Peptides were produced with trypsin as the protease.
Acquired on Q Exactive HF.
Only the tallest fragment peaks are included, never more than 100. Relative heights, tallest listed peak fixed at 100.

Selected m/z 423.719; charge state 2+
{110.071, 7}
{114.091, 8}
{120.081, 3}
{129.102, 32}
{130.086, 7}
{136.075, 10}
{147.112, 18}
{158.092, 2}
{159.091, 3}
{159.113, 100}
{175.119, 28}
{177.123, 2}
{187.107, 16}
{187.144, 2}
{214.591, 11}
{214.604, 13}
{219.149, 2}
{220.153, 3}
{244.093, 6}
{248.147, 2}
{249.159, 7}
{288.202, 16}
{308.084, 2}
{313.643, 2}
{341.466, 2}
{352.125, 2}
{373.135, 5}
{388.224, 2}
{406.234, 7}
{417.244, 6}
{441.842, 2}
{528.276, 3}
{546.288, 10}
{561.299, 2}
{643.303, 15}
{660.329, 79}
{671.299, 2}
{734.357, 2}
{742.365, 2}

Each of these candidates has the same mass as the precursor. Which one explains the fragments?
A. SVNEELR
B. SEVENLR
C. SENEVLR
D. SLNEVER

A, i.e. SVNEELR.

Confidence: high, 99%
Peak assignments:
- 175.12: y1
- 288.20: y2
- 417.24: y3
- 546.29: y4
- 660.33: y5
- 187.11: b2
- 158.09: y1-NH3
- 528.28: y4-H2O
- 643.30: y5-NH3
- 742.37: y6-NH3
- 159.11: a2
- 244.09: int NE
- 373.14: int NEE